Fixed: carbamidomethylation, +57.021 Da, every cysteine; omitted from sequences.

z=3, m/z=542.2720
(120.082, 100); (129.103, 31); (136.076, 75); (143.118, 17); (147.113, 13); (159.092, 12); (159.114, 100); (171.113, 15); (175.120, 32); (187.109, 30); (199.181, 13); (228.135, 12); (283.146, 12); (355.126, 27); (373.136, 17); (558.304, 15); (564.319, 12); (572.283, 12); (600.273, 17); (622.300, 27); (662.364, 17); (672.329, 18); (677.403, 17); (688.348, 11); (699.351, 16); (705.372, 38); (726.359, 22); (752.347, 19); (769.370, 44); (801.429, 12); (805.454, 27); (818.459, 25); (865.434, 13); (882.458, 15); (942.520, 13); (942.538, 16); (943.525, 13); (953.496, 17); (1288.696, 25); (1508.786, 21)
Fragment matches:
y1+ +R 175.120
y4+ +EK(carb)M(ox) 622.300
y5+ +F 769.370
y6+ +L 882.458
y7+ +A 953.496
b2+ +SV 187.109
b6+ 672.329
y4-CH4SO+ 558.304
y5-CH4SO+ 705.372
y5-NH3+ 752.347
y6-CH4SO+ 818.459
y6-NH3+ 865.434
a2+ 159.114
int(NL) 228.135
int(EEN-H2O) 355.126
int(EEN) 373.136
immonium F 120.082
Candidate peptides: {"SVEENLALFEK(carb)M(ox)R": "probable, 90%"}
Formula: C69H113N19O24S; Theoretical neutral mass: 1623.7927 Da; Explained intensity: 56%; Backbone bonds with an ion: 6 of 12; Source protein: Glutamine--tRNA ligase (glnS, A0ABD0BRV9); Species: Enterobacter cloacae

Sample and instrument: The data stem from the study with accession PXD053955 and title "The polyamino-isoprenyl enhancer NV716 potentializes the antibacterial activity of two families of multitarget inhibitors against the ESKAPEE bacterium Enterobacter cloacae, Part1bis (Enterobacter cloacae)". The sample material stems from Enterobacter cloacae. Sample details: strain: ATCC 23355; material: cell lysate; extract: streptavidin enrichment of click-labelled proteins. Digestion was done with trypsin. Spectra were acquired on Q Exactive Plus. The software merged each recognised isotope cluster into one peak at charge 1.